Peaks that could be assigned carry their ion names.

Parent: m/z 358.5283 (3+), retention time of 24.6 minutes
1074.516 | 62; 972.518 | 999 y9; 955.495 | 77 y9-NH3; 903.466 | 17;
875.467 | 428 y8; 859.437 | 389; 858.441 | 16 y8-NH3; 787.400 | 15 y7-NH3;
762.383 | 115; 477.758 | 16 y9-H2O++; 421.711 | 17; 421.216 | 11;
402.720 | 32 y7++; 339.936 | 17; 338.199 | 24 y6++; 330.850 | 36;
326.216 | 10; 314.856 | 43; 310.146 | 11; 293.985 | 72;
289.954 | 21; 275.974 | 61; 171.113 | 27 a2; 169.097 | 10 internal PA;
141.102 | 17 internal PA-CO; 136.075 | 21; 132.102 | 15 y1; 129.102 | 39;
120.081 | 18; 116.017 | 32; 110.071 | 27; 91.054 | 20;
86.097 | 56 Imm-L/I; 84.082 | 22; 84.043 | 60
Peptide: TPAERGRSSL [0.99]
Elemental formula: C43H76N16O16
Bonds covered: 5 of 9
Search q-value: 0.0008
Species: Homo sapiens
Neutral mass: 1072.563 Da
Order taken from the database: R5-S9

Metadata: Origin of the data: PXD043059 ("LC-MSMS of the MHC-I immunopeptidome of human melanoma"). The material is from Homo sapiens. Sample conditions: extract: MHC class I immunoprecipitated peptides. The peptides were measured without protease digestion. Instrument used: orbitrap.